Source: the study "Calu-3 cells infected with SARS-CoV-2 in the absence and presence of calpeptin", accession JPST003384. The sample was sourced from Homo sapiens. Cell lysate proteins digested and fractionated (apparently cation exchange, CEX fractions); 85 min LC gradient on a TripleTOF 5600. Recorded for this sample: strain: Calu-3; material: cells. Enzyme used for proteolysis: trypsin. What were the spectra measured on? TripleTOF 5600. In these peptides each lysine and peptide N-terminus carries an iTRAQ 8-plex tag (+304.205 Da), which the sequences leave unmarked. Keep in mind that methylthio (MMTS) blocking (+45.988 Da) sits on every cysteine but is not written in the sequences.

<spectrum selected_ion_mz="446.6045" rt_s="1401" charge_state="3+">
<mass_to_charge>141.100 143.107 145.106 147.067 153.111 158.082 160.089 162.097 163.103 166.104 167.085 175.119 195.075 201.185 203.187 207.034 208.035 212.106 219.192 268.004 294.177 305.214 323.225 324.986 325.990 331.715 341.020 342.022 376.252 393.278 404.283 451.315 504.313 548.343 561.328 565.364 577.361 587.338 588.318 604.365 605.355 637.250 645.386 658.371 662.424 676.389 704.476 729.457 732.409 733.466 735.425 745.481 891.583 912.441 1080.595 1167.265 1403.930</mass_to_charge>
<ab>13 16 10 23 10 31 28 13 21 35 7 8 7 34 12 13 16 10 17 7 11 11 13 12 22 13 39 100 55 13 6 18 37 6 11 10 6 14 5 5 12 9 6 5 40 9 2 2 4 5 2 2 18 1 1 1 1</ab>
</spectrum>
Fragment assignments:
m/z 305.214: whole tag
m/z 331.715: y(3)^2+
m/z 376.252: b(1)
m/z 451.315: y(1)
m/z 504.313: b(2)
m/z 548.343: y(2)-NH3
m/z 565.364: y(2)
m/z 577.361: a(3)
m/z 587.338: b(3)-H2O
m/z 605.355: b(3)
m/z 645.386: y(3)-NH3
m/z 658.371: b(4)-H2O
m/z 662.424: y(3)
m/z 676.389: b(4)
m/z 733.466: y(4)
Candidate: AQTAPNK
P(correct): 0.99
Calculated monoisotopic mass: 1336.7924 Da | Bond coverage: 6 of 6 | From protein: Alanine--tRNA ligase, cytoplasmic (AARS1, P49588) | Location: 783-789 | Precursor neutral mass: 1336.792 Da | Order not shown by the fragments: none